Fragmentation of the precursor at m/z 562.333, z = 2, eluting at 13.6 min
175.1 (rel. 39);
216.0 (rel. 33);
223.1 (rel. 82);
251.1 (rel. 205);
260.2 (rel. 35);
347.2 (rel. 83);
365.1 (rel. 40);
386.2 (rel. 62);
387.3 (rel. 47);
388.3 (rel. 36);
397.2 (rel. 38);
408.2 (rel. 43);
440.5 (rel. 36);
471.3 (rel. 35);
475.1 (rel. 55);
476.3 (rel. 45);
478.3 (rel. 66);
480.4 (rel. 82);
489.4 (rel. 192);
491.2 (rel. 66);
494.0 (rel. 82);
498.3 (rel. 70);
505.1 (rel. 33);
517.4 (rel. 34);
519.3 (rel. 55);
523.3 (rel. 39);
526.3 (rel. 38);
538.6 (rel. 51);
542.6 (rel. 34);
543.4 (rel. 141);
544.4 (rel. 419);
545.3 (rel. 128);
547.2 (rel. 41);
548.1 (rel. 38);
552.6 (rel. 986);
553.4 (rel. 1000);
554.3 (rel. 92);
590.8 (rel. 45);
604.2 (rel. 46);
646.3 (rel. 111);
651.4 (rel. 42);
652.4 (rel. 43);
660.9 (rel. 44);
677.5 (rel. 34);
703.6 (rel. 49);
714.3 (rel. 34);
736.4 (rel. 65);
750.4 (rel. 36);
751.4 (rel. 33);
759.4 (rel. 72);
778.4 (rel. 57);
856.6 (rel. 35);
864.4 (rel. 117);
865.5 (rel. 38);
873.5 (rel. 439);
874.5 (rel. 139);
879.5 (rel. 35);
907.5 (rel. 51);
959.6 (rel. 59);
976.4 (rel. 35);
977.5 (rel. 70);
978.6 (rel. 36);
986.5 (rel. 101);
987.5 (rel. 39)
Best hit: HLNLSGNKIK 99%
Modifications: none | Share of listed intensity explained: 50% | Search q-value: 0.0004
Assigned peaks: {"parent-H2O++": 553.4, "y8": 873.5, "b2": 251.1, "b9++": 489.4, "y8 isotope": 874.5, "b8": 864.4, "y6": 646.3, "y9": 986.5, "b3-H2O": 347.2, "b9-H2O++": 480.4, "y9++": 494.0, "a2": 223.1, "y7": 759.4, "b9": 977.5, "b4": 478.3, "b7": 736.4, "b9-H2O": 959.6, "b6-H2O": 604.2, "b5-H2O": 547.2, "b3": 365.1, "y9 isotope": 987.5, "b8 isotope": 865.5, "b9 isotope": 978.6, "y3": 388.3, "y2": 260.2}

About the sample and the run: Origin (species): Rattus norvegicus. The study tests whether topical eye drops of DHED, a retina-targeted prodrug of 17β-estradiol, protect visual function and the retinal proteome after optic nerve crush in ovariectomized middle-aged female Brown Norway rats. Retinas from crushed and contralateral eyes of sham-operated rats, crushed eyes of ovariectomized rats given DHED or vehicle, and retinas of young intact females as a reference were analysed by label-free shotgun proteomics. The protease used was trypsin. Spectra were acquired on LTQ Orbitrap Velos. MS2 resolution: low (0.5 m/z tolerance).